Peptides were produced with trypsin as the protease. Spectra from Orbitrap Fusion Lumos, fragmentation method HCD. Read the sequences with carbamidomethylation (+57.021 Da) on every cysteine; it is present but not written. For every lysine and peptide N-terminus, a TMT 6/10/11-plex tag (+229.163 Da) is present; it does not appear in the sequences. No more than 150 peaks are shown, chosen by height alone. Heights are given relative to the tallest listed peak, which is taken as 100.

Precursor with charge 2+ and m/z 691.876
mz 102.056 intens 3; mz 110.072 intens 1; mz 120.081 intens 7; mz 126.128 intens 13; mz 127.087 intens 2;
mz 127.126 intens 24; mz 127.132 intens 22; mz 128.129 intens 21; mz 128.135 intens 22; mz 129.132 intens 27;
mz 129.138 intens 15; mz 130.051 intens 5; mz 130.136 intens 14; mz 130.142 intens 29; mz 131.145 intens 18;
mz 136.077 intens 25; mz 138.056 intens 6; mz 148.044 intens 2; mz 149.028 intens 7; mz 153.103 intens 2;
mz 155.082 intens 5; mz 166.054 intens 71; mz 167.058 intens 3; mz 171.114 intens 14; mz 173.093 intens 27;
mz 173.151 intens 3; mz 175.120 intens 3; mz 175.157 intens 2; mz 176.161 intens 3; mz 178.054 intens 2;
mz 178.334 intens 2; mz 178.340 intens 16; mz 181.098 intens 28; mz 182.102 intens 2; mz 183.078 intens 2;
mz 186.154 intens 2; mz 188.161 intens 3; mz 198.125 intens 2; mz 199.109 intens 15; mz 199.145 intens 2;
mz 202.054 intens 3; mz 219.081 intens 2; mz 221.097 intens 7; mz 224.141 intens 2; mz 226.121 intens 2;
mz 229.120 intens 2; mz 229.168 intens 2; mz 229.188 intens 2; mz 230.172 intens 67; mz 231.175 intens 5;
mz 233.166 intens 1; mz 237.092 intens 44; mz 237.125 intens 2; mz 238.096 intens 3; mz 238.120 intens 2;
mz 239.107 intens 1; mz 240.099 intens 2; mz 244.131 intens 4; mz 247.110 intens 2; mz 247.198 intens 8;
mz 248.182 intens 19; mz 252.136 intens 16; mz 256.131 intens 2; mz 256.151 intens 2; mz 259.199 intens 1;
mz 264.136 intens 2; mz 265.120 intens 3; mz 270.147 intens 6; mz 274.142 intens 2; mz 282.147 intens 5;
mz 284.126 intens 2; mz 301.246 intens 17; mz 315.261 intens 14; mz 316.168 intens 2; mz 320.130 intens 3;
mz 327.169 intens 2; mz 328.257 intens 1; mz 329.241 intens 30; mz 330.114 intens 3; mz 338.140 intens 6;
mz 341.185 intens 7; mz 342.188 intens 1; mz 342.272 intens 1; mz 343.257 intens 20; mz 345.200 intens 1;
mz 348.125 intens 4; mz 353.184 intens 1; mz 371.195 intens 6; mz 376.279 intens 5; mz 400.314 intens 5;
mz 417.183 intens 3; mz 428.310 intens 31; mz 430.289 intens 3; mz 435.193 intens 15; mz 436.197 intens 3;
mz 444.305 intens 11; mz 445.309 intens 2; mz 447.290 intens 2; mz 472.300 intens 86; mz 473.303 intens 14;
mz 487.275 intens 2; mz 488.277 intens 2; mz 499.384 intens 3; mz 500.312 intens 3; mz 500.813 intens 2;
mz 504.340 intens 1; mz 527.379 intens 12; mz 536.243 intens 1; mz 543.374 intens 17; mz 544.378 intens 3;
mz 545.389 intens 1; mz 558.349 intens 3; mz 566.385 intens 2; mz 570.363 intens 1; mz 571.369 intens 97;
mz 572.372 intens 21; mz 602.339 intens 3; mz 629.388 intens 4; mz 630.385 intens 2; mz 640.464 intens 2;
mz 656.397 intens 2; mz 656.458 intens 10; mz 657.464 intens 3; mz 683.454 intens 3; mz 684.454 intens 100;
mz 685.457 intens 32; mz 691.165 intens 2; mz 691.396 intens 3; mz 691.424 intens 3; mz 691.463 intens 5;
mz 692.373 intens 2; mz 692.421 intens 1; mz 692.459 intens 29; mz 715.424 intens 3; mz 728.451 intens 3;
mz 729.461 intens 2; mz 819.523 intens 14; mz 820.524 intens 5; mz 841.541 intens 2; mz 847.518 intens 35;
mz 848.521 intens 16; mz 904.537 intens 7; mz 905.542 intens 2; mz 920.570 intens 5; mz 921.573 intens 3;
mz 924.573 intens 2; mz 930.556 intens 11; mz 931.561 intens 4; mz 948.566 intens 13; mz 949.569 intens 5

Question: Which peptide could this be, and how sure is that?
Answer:
#1 IEVLYTPTAM[+15.9949] (0.99)

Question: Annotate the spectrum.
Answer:
- 102.056: immonium E
- 126.128: reporter
- 127.126: reporter
- 127.132: reporter
- 128.129: reporter
- 128.135: reporter
- 129.132: reporter
- 129.138: reporter
- 130.136: reporter
- 130.142: reporter
- 131.145: reporter
- 136.077: immonium Y
- 148.044: y1-H2O
- 166.054: y1
- 167.058: y1 isotope
- 171.114: int. TP-CO
- 173.093: y2-CH4SO
- 181.098: int. TP-H2O
- 182.102: int. TP-H2O isotope
- 199.109: int. TP
- 219.081: y2-H2O
- 229.120: int. EV
- 230.172: whole tag
- 231.175: whole tag isotope
- 237.092: y2
- 237.125: int. YT-CO
- 238.096: y2 isotope
- 247.110: int. YT-H2O
- 252.136: int. PTA-H2O
- 265.120: int. YT
- 270.147: int. PTA
- 274.142: y3-CH4SO
- 315.261: a1
- 320.130: y3-H2O
- 338.140: y3
- 343.257: b1
- 371.195: y4-CH4SO
- 417.183: y4-H2O
- 435.193: y4
- 436.197: y4 isotope
- 444.305: a2
- 445.309: a2 isotope
- 472.300: b2
- 473.303: b2 isotope
- 536.243: y5
- 543.374: a3
- 544.378: a3 isotope
- 571.369: b3
- 572.372: b3 isotope
- 656.458: a4
- 657.464: a4 isotope
- 684.454: b4
- 685.457: b4 isotope
- 819.523: a5
- 820.524: a5 isotope
- 847.518: b5
- 848.521: b5 isotope
- 920.570: a6
- 921.573: a6 isotope
- 930.556: b6-H2O
- 931.561: b6-H2O isotope
- 948.566: b6
- 949.569: b6 isotope

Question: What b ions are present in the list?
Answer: b1, b2, b3, b4, b5 and b6.